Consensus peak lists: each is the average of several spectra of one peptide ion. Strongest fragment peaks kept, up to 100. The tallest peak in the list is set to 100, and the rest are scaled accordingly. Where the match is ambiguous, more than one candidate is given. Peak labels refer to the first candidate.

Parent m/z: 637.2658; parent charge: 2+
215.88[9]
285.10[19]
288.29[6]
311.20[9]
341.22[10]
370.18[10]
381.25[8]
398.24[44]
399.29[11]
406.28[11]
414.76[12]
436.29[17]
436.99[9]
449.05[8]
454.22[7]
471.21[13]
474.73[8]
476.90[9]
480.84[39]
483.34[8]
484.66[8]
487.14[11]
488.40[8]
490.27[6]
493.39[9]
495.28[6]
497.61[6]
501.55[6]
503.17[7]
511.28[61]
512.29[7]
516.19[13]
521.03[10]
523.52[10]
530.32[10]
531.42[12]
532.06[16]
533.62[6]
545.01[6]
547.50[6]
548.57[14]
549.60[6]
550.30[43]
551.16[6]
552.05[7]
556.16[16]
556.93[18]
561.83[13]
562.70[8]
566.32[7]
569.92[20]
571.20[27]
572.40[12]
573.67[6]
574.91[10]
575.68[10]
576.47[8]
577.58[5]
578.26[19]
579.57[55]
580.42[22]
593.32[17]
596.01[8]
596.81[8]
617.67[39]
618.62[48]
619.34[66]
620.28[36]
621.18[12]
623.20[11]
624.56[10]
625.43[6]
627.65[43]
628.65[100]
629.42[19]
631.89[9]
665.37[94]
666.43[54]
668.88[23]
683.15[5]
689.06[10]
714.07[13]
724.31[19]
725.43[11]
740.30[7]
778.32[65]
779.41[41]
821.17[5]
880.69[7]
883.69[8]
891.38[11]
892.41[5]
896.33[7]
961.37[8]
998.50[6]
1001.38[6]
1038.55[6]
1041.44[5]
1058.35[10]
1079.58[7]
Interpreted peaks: y3 +NM[Oxidation]R = 436.29, y4 +N = 550.30, y5 +D = 665.37, y6 +I = 778.32, y7 +I = 891.38, y8 +S[Phospho] = 1058.35, b6 = 724.31, y8-17 = 1041.44, y8-98^2 = 480.84, b3-98 = 285.10, b4-98 = 398.24, b5-98 = 511.28, b7-98 = 740.30, b9-98 = 1001.38, p-18^2 = 628.65, b4-98 isotope = 399.29, b5-98 isotope = 512.29, y4 isotope = 551.16, y5 isotope = 666.43, b6 isotope = 725.43, y6 isotope = 779.41, y7 isotope = 892.41
Best hit: TNS[Phospho]IIDNNM[Oxidation]R, moderate; or T[Phospho]NSIIDNNM[Oxidation]R, very weak

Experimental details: Species: Plasmodium falciparum. MS/MS fragmentation: CID. Fragments were measured at unit resolution, so match them within 0.5 m/z.